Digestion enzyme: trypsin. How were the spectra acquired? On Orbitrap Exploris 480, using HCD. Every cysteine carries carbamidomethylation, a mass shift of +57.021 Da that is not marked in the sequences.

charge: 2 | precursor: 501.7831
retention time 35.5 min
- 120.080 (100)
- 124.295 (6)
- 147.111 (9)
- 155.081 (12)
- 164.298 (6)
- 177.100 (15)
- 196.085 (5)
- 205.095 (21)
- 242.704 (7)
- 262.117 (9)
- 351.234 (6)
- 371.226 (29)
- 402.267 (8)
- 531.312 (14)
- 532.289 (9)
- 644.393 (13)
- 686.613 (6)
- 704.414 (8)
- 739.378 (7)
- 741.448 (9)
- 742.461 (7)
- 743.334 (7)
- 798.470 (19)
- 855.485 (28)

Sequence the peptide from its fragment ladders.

The precursor m/z of 501.7831 at charge 2+ translates to a neutral mass of 1001.552 Da.

y ladder (C-terminus first), start = water + proton (19.018):
y1 147.111: +128.093 = K
y? 402.267: +255.156 = a gap (could be R + V, in either order)
y? 531.312: +129.045 = E
y? 644.393: +113.081 = L/I
y? 741.448: +97.055 = P
y? 798.470: +57.022 = G
y? 855.485: +57.015 = G
Interval from the last y ion to the full peptide (MH+): 147.07 = F

b series, N-terminal end first, starting from the mass of a proton (1.007):
b2 205.095: +204.088 = a gap (could be F + G, in either order)
b3 262.117: +57.022 = G

From these steps alone: FGGPLE[255.156]K. Read L as L or I.

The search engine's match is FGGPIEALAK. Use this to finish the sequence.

ALA weighs 255.158, for the gap of 255.156.
The peptide's calculated mass is 1001.555 Da.

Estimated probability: 0.99
Explained peaks: 120.080 is Imm-F | 147.111 is y_1 | 155.081 is int(GP) | 177.100 is a_2 | 205.095 is b_2 | 262.117 is b_3 | 371.226 is y_7++ | 402.267 is y_4 | 531.312 is y_5 | 644.393 is y_6 | 741.448 is y_7 | 798.470 is y_8 | 855.485 is y_9